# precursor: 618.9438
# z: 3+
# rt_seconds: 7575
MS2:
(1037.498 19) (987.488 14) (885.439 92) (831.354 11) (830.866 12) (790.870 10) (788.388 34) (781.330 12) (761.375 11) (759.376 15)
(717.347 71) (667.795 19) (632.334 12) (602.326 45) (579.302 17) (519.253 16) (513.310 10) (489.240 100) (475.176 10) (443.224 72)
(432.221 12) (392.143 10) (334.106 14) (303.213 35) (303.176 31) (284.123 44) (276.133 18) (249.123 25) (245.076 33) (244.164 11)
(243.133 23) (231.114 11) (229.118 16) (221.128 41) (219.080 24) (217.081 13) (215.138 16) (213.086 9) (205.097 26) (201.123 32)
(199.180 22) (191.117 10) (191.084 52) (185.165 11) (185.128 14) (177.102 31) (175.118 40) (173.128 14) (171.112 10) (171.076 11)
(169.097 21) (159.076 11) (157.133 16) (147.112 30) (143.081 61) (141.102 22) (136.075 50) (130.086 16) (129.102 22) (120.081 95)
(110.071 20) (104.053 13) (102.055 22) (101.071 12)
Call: SMDEFTASTPADLGEAGR, 99%
PTMs: none
Monoisotopic mass: 1853.8102 Da
Precursor error: -0.3 ppm
Protein: Wings apart-like protein homolog (WAPL, Q7Z5K2)
Protein positions: 380-397
Stretches of unproven order: S1-M2, E4-T9, A16-G17
Marked peaks:
- immonium E, 102.06
- immonium M, 104.05
- immonium F, 120.08
- internal PA-CO, 141.10
- internal AS, 159.08
- internal PA, 169.10
- internal LG, 171.11
- y1, 175.12
- a2, 191.08
- internal DL-CO, 201.12
- internal DE-CO, 217.08
- b2, 219.08
- internal FT-CO, 221.13
- internal DL, 229.12
- internal FT-H2O, 231.11
- internal DE, 245.08
- internal FT, 249.12
- internal PAD, 284.12
- y3, 303.18
- b3, 334.11
- internal DEF, 392.14
- y4, 432.22
- y9^2, 443.22
- y5, 489.24
- y6, 602.33
- y7, 717.35
- y8, 788.39
- y9, 885.44

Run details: The material is from Homo sapiens. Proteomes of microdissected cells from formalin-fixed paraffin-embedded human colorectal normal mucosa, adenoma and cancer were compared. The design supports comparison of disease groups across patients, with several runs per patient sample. Recorded for this sample: material: colorectal tissue, microdissected cells (FFPE); clinical group: adenoma. For digestion, trypsin was used. Fragmentation | HCD.